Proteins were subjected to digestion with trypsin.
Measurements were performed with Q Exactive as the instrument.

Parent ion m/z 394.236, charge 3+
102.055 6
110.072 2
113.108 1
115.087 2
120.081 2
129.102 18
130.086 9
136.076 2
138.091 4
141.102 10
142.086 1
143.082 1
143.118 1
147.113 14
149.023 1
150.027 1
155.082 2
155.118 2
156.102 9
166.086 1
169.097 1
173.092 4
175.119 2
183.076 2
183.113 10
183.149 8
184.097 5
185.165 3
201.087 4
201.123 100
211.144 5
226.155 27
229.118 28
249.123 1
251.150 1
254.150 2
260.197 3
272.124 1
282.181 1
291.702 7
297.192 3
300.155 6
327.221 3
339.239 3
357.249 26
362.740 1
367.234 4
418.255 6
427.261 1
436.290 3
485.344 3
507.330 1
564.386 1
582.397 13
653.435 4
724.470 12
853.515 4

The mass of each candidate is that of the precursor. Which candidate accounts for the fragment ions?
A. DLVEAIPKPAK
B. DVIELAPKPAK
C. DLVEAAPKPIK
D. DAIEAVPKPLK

DLVEAAPKPIK, choice C.

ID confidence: 0.99
What each peak is: 147.113 is y1+ +K, 260.197 is y2+ +I, 357.249 is y3+ +P, 485.344 is y4+ +K, 582.397 is y5+ +P, 291.702 is y5++, 653.435 is y6+ +A, 327.221 is y6++, 724.470 is y7+ +A, 362.740 is y7++, 853.515 is y8+ +E, 427.261 is y8++, 229.118 is b2+ +DL, 129.102 is y1-H2O+, 130.086 is y1-NH3+, 339.239 is y3-H2O+, 418.255 is y8-H2O++, 201.123 is a2+, 115.087 is int(AA-CO), 141.102 is int(AP-CO), 143.082 is int(AA), 169.097 is int(AP), 173.092 is int(EA-CO), 183.076 is int(EA-H2O), 183.149 is int(PI-CO), 201.087 is int(EA), 211.144 is int(PI), 226.155 is int(PK), 272.124 is int(EAA), 297.192 is int(APK), 300.155 is int(VEA), 436.290 is int(PKPI), 102.055 is imm. E